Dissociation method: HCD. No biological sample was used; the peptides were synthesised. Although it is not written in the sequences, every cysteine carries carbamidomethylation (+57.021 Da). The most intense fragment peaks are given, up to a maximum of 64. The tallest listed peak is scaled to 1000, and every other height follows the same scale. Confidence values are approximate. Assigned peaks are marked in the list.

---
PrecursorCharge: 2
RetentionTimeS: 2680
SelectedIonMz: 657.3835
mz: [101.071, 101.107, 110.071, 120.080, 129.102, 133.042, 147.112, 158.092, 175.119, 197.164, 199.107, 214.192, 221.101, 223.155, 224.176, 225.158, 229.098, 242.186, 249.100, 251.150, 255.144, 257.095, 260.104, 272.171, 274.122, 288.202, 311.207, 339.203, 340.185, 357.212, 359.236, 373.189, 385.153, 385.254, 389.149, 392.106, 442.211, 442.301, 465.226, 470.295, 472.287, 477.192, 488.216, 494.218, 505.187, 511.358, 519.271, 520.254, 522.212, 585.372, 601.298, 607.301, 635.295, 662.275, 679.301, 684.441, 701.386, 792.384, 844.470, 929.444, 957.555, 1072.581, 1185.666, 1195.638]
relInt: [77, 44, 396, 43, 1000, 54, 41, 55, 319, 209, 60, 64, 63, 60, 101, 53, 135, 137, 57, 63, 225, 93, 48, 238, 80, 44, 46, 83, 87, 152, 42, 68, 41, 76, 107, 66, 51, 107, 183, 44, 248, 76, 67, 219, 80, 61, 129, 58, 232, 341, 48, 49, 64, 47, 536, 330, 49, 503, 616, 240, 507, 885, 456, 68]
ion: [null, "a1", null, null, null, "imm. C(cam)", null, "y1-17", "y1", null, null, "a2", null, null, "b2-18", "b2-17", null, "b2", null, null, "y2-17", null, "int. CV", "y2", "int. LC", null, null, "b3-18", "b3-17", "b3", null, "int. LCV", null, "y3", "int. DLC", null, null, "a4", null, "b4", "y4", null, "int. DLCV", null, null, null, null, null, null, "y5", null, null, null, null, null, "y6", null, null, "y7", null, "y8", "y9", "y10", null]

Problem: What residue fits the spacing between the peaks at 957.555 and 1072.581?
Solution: Gap: 115.026 | Match: aspartate (D) | Residue mass: 115.027

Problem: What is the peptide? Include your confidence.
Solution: {"KLDLCVLSLPR": "99%"}

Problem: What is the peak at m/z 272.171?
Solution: Ion y2 is the peak at m/z 272.171: the last 2 residues (PR), charge 1+.

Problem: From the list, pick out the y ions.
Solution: y1, y2, y3, y4, y5, y6, y7, y8, y9 and y10.

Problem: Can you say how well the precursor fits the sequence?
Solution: Against the calculated m/z of 657.3841, the error is -0.9 ppm.